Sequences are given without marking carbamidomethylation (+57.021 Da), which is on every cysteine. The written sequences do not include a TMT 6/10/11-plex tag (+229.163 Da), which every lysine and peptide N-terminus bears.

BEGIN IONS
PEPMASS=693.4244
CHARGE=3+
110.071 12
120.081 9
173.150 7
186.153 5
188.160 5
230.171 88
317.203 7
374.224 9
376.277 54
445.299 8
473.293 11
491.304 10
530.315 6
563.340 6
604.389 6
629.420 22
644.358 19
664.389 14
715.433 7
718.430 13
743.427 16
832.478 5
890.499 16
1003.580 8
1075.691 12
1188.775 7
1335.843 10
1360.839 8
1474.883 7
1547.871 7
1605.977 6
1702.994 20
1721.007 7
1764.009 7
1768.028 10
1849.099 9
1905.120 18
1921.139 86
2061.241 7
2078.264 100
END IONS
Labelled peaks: 376.277 -> y1 +K | 491.304 -> y2 +D | 604.389 -> y3 +L | 718.430 -> y4 +N | 1075.691 -> y5 +K | 1188.775 -> y6 +I | 1335.843 -> y7 +F | 1605.977 -> y10 +GNV | 317.203 -> b1 +S | 374.224 -> b2 +G | 473.293 -> b3 +V | 530.315 -> b4 +G | 644.358 -> b5 +N | 743.427 -> b6 +V | 890.499 -> b7 +F | 1003.580 -> b8 +I | 1360.839 -> b9 +K | 1474.883 -> b10 +N | 1702.994 -> b12 +LD | 445.299 -> a3 | 715.433 -> a6 | 2078.264 -> parent | 120.081 -> Imm-F | 230.171 -> intact tag
Proposed peptides:
1. SGVGNVFIKNLDK (confidence 99%)
Mass error: +0.5 ppm
Intensity explained: 67%
Protein's organism: Homo sapiens
Measured neutral mass: 2077.251 Da

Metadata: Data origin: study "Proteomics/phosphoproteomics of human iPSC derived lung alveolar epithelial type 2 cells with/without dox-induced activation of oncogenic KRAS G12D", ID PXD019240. organism=Homo sapiens. The sample: strain: iPSC line with NKX2-1 GFP and SFTPC tdTomato reporters; material: iPSC-derived alveolar epithelial type 2 cells; genotype: doxycycline-inducible KRAS G12D in AAVS1; extract: whole proteome; tmt mix: doxycycline vs vehicle. Protein cleavage by trypsin. Source instrument: Q Exactive HF-X. Where isotope peaks gave a fragment's charge, it was converted to its singly charged m/z.